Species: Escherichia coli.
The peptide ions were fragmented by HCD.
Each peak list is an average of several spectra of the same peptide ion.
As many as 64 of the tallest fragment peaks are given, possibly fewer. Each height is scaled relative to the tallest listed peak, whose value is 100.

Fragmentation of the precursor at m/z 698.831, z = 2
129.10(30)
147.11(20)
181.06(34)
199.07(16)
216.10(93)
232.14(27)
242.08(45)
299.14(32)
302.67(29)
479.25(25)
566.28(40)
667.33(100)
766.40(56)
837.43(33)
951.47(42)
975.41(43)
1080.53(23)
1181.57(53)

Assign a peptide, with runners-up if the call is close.
SQTENAVTSSSGTK 0.99

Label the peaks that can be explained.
[(667.33, "y7"), (216.10, "b2"), (766.40, "y8"), (1181.57, "y12"), (951.47, "y10"), (566.28, "y6"), (837.43, "y9"), (299.14, "b3-H2O"), (129.10, "y1-H2O"), (479.25, "y5"), (1080.53, "y11"), (147.11, "y1"), (199.07, "b2-NH3")]

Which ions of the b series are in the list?
b2.